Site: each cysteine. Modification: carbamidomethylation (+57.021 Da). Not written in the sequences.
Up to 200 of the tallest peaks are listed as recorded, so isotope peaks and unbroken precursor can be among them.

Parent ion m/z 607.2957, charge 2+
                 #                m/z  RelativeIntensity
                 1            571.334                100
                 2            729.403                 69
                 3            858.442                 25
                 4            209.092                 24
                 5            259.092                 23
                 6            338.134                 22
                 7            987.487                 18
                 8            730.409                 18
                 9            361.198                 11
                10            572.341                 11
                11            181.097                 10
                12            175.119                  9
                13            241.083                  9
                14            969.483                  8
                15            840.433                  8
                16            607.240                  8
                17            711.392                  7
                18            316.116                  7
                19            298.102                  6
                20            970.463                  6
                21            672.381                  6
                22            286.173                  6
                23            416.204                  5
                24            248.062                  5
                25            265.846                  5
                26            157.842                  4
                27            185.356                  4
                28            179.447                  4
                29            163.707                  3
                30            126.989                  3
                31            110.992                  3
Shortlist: {"EPEEGTPLWR": "99%"}
Formula: C54H80N14O18; Calculated mass: 1212.5775 Da; Bonds covered: 7 of 9; Species: Homo sapiens; Residues whose order the peaks leave open: E1-P2, P7-L8
Peak annotations: 175.12 [y1], 209.09 [b2-H2O], 241.08 [internal-EE-H2O], 259.09 [internal-EE], 298.10 [internal-EEG-H2O], 316.12 [internal-EEG], 338.13 [b3-H2O], 361.20 [y2], 571.33 [y4], 572.34 [y4+i], 672.38 [y5], 711.39 [y6-H2O], 729.40 [y6], 730.41 [y6+i], 840.43 [y7-H2O], 858.44 [y7], 969.48 [y8-H2O], 970.46 [y8-NH3], 987.49 [y8]

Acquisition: Organism: Homo sapiens. Cleaved with trypsin. The experiment used HCD for fragmentation.